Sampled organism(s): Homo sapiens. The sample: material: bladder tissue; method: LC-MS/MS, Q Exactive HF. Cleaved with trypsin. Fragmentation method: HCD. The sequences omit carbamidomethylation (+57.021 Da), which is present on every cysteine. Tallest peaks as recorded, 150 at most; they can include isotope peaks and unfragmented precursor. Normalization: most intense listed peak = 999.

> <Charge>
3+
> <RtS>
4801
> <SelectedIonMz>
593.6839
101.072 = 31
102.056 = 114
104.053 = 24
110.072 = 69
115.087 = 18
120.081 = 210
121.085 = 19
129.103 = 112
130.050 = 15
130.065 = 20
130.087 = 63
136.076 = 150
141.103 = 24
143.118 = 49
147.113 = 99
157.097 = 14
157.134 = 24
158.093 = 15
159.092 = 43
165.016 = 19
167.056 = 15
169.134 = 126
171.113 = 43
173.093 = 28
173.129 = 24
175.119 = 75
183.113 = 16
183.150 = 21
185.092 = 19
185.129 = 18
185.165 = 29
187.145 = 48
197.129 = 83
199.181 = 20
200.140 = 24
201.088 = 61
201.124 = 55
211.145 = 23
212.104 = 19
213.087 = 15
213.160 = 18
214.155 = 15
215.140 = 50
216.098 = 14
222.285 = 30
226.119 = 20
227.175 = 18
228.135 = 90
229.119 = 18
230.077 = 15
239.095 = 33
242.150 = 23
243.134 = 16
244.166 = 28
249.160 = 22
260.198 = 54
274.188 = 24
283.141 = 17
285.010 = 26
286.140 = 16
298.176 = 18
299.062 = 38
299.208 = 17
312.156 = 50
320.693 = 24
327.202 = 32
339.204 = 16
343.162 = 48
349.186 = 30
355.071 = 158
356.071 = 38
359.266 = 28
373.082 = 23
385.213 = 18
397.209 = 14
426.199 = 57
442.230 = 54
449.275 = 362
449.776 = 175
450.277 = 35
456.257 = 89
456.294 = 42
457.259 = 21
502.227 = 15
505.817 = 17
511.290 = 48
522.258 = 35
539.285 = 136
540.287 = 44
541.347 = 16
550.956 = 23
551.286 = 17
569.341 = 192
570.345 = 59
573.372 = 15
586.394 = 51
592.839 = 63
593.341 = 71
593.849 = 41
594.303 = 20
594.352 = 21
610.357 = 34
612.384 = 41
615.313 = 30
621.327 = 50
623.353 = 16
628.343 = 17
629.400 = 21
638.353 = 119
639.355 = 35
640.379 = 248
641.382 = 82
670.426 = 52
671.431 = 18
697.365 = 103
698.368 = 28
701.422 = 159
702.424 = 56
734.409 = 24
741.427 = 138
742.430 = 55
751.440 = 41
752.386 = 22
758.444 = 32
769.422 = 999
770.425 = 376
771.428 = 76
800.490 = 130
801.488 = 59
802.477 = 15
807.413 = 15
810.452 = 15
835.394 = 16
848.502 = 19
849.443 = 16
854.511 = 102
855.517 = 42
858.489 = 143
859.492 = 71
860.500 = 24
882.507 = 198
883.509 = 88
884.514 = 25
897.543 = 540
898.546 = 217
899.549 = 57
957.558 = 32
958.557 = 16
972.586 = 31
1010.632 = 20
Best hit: RVAELAELPVDNLVIK 99%
Formula: C80H139N21O24 | Calculated monoisotopic mass: 1778.0302 Da | Mass error: -0.2 ppm | Matched intensity: 71% | Bonds covered: 11 of 15 | Protein's organism: Homo sapiens | Precursor neutral mass: 1778.030 Da | Residues whose order the peaks leave open: R1-E4, N12-L13
Assigned peaks: 102.056 (imm. E); 120.081 (b2-NH3²⁺); 129.103 (y1-H2O); 130.087 (y1-NH3); 143.118 (int VA-CO); 147.113 (y1); 157.134 (int LA-CO); 169.134 (int PV-CO); 171.113 (int VA); 173.093 (int AE-CO); 183.150 (int LP-CO); 185.129 (int LA); 185.165 (int LV-CO); 197.129 (int PV); 200.140 (int NL-CO); 201.088 (int AE); 211.145 (int LP); 213.160 (int LV); 215.140 (int EL-CO); 228.135 (int NL); 230.077 (int DN); 243.134 (int EL); 260.198 (y2); 312.156 (int PVD); 320.693 (b6²⁺); 327.202 (int NLV); 343.162 (int DNL); 359.266 (y3); 385.213 (b7²⁺); 426.199 (int PVDN); 442.230 (int VDNL); 449.275 (y8²⁺); 449.776 (y8²⁺+i); 450.277 (y8²⁺+2i); 456.257 (b4); 457.259 (b4+i); 505.817 (y9²⁺); 539.285 (int PVDNL); 540.287 (int PVDNL+i); 541.347 (a5); 569.341 (b5); 570.345 (b5+i); 586.394 (y5); 612.384 (a6); 623.353 (b6-NH3); 638.353 (int PVDNLV); 639.355 (int PVDNLV+i); 640.379 (b6); 641.382 (b6+i); 701.422 (y6); 702.424 (y6+i); 741.427 (a7); 742.430 (a7+i); 769.422 (b7); 770.425 (b7+i); 771.428 (b7+2i); 800.490 (y7); 801.488 (y7+i); 854.511 (a8); 855.517 (a8+i); 882.507 (b8); 883.509 (b8+i); 884.514 (b8+2i); 897.543 (y8); 898.546 (y8+i); 899.549 (y8+2i); 1010.632 (y9)